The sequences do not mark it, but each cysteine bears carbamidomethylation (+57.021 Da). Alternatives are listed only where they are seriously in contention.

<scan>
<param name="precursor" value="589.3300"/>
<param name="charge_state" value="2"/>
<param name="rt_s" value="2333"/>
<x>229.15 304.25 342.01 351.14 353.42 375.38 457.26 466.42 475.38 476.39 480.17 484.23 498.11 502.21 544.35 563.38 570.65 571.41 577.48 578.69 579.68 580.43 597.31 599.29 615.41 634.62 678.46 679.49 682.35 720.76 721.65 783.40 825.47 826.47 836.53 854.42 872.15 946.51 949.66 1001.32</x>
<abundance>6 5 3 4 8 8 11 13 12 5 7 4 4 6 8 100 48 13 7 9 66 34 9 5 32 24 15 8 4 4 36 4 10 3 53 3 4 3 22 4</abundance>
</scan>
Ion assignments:
- 353.42: y3 +TAR[Label:13C(6)]
- 466.42: y4 +I
- 563.38: y5 +P
- 634.62: y6 +A
- 721.65: y7 +S
- 836.53: y8 +D
- 949.66: y9 +I
- 475.38: y9^2
- 229.15: b2 +LD
- 457.26: b4 +ID
- 544.35: b5 +S
- 615.41: b6 +A
- 825.47: b8 +PI
- 597.31: b6-18
- 580.43: p-18^2
- 826.47: b8 M+1
Rank 1: LDIDSAPITAR[Label:13C(6)] (confident)
Theoretical neutral mass: 1176.6446 Da
Precursor mass error: +0.7 ppm
Intensity explained: 61%
Backbone bonds with an ion: 7 of 10
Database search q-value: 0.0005
From protein: Pyruvate kinase PKM (Pkm, P52480)
Species: Mus musculus
Neutral mass: 1176.645 Da
Order taken from the database: L1-D2, T9-R11

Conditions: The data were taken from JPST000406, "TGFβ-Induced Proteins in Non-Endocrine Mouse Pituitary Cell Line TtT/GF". The sample under study is from Mus musculus. Conditions of this sample: strain: TtT/GF; material: cultured cells; silac mix: vehicle (light) and TGFβ (heavy); fraction: fraction 2. Peptides were produced with trypsin as the protease. Instrument = LTQ Orbitrap. Fragment m/z values are accurate only to about 0.5.